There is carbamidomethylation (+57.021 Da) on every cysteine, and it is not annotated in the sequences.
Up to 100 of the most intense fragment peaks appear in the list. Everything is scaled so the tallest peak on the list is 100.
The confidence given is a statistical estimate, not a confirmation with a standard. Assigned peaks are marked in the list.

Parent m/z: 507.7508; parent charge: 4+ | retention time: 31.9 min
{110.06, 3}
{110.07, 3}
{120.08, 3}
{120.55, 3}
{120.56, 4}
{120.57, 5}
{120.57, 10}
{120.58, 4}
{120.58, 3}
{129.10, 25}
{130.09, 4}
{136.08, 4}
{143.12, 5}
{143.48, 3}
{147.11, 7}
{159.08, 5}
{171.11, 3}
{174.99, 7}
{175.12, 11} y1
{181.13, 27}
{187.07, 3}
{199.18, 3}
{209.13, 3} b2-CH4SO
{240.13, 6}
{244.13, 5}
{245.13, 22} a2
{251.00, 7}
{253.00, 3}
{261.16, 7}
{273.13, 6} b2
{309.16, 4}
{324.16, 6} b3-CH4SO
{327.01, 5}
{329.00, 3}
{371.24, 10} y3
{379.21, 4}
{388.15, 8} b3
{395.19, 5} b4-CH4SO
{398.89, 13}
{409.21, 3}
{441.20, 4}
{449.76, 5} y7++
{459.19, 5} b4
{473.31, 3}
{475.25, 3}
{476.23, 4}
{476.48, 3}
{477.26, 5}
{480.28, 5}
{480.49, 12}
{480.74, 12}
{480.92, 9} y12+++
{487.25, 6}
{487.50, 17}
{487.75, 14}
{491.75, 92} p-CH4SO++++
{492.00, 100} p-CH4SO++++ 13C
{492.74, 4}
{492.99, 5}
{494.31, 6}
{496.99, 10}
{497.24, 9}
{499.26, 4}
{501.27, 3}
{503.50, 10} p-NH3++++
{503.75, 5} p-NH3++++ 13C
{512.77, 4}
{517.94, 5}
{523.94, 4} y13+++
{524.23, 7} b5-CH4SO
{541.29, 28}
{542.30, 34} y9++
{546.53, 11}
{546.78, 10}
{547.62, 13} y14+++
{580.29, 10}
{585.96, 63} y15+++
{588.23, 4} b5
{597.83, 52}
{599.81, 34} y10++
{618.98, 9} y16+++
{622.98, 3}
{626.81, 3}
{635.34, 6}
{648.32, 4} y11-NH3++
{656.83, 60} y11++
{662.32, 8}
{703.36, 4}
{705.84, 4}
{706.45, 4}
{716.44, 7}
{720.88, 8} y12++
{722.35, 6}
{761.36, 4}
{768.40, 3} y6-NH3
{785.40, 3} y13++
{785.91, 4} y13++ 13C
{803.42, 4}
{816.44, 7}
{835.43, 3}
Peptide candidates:
#1 [+26.0157]-M[+15.9949]VDAEKNDANIREEPVR - good
Precursor error: -0.1 ppm
Share of listed intensity explained: 52%
Bonds covered: 11 of 16
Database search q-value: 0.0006
Source protein: Condensin complex subunit 1 (dpy-28, Q9U2M1)
Taxon: Caenorhabditis elegans
Observed mass: 2026.974 Da
Order not shown by the fragments: A9-N10, I11-E14, P15-V16

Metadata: Sample organism: Caenorhabditis elegans. The sample: treatment: BS3 cross-linking; dose: 0.5 mM BS3; extract: in-gel trypsin digest of cross-linked bands. Protein digestion was performed with trypsin. Instrument | Orbitrap Ascend.